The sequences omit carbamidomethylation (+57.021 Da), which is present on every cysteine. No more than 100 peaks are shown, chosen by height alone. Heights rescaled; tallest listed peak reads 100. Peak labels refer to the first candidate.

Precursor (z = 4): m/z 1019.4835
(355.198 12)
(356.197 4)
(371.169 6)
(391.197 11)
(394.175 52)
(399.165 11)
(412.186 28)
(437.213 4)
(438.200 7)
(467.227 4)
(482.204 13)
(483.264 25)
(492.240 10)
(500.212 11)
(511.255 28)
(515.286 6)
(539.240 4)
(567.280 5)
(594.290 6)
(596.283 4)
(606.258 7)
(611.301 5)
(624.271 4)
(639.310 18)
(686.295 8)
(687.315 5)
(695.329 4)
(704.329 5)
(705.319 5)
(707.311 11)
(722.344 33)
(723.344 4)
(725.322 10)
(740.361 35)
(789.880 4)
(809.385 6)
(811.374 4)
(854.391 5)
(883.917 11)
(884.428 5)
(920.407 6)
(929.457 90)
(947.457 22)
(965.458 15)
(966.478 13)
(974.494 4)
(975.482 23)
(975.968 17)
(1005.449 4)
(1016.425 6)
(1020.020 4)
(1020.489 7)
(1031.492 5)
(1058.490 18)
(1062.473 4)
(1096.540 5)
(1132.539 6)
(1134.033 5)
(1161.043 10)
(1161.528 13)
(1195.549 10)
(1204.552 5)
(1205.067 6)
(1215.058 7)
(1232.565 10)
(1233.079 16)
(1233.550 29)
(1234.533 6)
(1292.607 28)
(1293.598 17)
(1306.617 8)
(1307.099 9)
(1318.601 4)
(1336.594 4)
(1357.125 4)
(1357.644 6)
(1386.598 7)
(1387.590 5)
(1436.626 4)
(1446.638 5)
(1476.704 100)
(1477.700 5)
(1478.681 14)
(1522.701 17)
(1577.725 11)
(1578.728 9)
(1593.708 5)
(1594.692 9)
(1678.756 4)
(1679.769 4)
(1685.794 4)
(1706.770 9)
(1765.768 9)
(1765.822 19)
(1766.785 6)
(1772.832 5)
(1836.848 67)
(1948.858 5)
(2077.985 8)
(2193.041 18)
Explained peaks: 355.198 y3-18, 391.197 int. YVQ, 394.175 b3-18, 399.165 int. PDW, 412.186 b3, 438.200 int. PQPD, 492.240 int. TYVQ, 500.212 int. PDWT, 511.255 b4, 515.286 y5, 624.271 int. PQPDW, 639.310 b5, 722.344 b6-18, 723.344 b6-18 iso1, 725.322 int. PQPDWT, 740.361 b6, 929.457 y9, 947.457 b8-18, 965.458 b8, 966.478 y19-18(2+), 975.482 y19(2+), 1058.490 y10, 1096.540 y21(2+), 1195.549 y11, 1232.565 y25(2+), 1292.607 y12, 1446.638 b12-18, 1476.704 y14, 1477.700 y14 iso1, 1577.725 y15, 1578.728 y15 iso1, 1593.708 b13-18, 1594.692 b13-17, 1678.756 y16, 1679.769 y16 iso1, 1765.822 y17, 1836.848 y18, 2077.985 y20
Proposed peptide: FTYVQTPQPDWTFGSGANQLASTTPSPHEPSTEAAEPK
Confidence: very likely
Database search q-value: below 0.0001
From protein: Flavin reductase like domain-containing protein (SMACR_05303, A0A8S8ZZ50)
Position in protein: 43-80
Species: Sordaria macrospora
Order taken from the database: F1-Y3, P7-Q8, P9-F13, G14-A17, P25-S26, P30-E33, A34-K38

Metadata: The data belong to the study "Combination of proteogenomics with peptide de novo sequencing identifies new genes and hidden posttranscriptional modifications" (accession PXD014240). The sample was obtained from Sordaria macrospora. Sample details: strain: R19027 (wild type); genotype: wild type; genome: PRJNA391581; material: mycelium; time: 7 days; medium: BMM liquid medium; method: trypsin digestion, pH 8. For digestion, trypsin was used.